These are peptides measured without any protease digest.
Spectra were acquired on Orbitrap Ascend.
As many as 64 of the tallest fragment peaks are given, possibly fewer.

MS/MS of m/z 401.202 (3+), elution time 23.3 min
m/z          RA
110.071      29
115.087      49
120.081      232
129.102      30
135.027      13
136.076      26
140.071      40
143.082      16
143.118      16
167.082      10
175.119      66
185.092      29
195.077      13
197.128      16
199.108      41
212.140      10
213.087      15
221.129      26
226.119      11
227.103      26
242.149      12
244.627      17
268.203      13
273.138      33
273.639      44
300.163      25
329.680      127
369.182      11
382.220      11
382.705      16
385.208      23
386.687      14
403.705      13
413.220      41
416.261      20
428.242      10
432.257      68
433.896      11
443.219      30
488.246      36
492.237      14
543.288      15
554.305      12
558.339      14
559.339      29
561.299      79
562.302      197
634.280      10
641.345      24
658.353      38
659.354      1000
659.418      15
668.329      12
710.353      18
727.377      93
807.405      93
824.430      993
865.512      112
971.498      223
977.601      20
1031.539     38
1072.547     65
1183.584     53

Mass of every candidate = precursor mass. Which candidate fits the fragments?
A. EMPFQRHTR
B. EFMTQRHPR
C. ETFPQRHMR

Option C: ETFPQRHMR.

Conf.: very high, 99%
What each peak is: {"175.119": "y1", "443.219": "y3", "300.163": "y4^2+", "727.377": "y5", "824.430": "y6", "971.498": "y7", "1072.547": "y8", "710.353": "y5-NH3", "807.405": "y6-NH3", "213.087": "b2-H2O", "226.119": "internal-PQ", "382.220": "internal-PQR", "110.071": "immonium H", "120.081": "immonium F"}